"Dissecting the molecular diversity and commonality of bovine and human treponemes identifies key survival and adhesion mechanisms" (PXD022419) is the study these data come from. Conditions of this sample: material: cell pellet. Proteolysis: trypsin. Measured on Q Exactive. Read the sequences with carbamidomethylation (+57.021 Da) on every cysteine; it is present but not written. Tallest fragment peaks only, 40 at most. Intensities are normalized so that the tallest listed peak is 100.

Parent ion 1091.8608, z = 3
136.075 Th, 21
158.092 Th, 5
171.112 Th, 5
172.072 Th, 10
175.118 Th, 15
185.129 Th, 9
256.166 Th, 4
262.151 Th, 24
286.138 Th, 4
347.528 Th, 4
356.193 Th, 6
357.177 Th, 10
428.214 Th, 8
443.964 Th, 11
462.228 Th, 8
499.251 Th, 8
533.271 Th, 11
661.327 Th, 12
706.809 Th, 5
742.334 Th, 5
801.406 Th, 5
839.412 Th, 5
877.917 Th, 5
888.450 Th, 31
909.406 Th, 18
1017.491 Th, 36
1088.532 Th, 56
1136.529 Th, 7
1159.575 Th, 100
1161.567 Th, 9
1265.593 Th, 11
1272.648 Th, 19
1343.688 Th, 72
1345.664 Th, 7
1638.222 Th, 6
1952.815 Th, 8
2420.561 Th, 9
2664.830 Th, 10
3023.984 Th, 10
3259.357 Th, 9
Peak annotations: y1 at 175.12; y2 at 262.15; y4 at 462.23; y5 at 533.27; y6 at 661.33; y8 at 888.45; y9 at 1017.49; y10 at 1088.53; y11 at 1159.58; y12 at 1272.65; y13 at 1343.69; b4 at 357.18; b5 at 428.21; b10 at 1136.53; b11 at 1265.59; b12 2+ at 706.81; b13 2+ at 742.33; b16 2+ at 909.41; y1-NH3 at 158.09; internal LG at 171.11; internal NG at 172.07; internal IA at 185.13; internal AIA at 256.17; internal DLG at 286.14; internal NLQ at 356.19; imm Y at 136.08
Interpretation: ADLGAYQNRFEM[+15.9949]AYNGIAIAAENLQAAESR
P(correct): 0.98
Next best: none found
Modifications: oxidation on M12 | Formula: C140H217N41O48S | Mass error: +2.6 ppm | Bonds covered: 18 of 29 | From protein: Flagellin (flaB, A0A0B7GXE1) | Position in protein: 214-243